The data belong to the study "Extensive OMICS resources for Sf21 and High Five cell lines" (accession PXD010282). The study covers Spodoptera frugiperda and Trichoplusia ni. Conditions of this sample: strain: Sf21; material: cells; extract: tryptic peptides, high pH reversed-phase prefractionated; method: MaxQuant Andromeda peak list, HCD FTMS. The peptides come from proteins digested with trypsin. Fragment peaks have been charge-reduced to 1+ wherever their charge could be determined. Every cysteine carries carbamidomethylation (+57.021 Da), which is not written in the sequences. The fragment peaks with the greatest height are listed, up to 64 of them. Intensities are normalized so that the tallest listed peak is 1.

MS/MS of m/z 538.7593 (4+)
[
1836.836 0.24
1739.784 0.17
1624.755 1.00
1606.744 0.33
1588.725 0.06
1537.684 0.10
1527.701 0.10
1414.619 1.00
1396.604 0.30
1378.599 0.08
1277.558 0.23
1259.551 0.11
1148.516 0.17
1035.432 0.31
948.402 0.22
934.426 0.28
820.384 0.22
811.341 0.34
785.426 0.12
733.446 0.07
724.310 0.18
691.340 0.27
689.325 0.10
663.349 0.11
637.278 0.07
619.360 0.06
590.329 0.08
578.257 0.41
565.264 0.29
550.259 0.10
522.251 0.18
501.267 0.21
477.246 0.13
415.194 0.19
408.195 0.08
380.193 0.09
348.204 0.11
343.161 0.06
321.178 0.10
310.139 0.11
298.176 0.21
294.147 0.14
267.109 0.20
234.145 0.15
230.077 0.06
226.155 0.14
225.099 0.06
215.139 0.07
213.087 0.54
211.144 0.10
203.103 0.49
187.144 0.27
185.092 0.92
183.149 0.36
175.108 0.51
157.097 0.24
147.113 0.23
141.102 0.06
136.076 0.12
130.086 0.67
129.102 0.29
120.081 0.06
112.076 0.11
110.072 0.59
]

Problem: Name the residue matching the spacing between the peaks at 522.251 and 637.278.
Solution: The interval measures 115.027 and matches aspartate (D), residue mass 115.027.

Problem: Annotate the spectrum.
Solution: y1 = 147.113, y2 = 234.145, y3 = 321.178, y5 = 522.251, y6 = 637.278, y7 = 724.310, y8 = 811.341, y9 = 948.402, y10 = 1035.432, y11 = 1148.516, y12 = 1277.558, y13 = 1414.619, y14 = 1527.701, y15 = 1624.755, y16 = 1739.784, y17 = 1836.836, b2 = 203.103, y1-H2O = 129.102, y1-NH3 = 130.086, y6-H2O^2+ = 310.139, y12-H2O = 1259.551, y13-H2O = 1396.604, y15-H2O = 1606.744, b2-H2O = 185.092, b3-H2O = 298.176, a2 = 175.108, int. IP-CO = 183.149, int. TI-CO = 187.144, int. IP = 211.144, int. PD = 213.087, int. TI = 215.139, int. SH = 225.099, int. DN = 230.077, int. HE = 267.109, int. PIH = 348.204, int. IHE = 380.193, int. PIHE = 477.246, int. PIHEI = 590.329, int. PDPIHE = 689.325, Imm-H = 110.072

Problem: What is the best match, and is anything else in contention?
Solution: TTIPDPIHEISHSSDNSSSK [0.99]

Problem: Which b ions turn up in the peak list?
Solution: b2.